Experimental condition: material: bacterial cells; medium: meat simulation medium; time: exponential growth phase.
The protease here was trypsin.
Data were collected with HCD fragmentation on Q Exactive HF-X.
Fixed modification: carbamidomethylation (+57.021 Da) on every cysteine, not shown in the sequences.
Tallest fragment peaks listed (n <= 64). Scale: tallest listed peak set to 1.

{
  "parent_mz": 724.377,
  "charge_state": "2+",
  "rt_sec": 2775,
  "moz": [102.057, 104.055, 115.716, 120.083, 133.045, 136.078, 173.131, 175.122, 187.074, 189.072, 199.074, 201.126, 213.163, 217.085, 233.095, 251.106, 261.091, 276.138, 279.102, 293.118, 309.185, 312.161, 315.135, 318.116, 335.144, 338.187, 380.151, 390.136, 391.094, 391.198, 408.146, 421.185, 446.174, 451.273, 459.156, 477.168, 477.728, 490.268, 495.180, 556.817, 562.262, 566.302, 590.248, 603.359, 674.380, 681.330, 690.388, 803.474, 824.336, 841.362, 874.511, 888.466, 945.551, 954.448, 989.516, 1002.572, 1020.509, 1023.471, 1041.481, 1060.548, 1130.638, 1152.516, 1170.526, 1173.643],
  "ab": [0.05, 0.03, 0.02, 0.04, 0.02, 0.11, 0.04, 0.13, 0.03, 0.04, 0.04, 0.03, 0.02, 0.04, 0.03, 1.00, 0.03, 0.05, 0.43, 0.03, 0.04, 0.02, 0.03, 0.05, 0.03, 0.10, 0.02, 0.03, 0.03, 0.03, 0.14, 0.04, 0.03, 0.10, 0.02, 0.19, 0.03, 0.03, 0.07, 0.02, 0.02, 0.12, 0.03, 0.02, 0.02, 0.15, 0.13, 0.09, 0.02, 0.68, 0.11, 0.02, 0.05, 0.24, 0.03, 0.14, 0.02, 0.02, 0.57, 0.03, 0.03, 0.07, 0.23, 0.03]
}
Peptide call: MGEQGAAISLVTDR
Probability: 90%
PTMs: none
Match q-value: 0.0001
Peak assignments:
1002.572  y10
690.388  y6
175.122  y1
874.511  y8
803.474  y7
318.116  b3
102.057  imm E
945.551  y9
189.072  b2
391.198  y3
490.268  y4
1130.638  y11
446.174  b4
104.055  imm M
556.817  y11-H2O 2+
603.359  y5
Probable second peptide in the scan: DYESICDDIYR/2 at m/z 724.82, with b2 279.102, y2 338.187, b3 408.146, y3 451.273, b4 495.180, y4 566.302, y5 681.330, y6 841.362, y7 954.448, y8 1041.481, y9 1170.526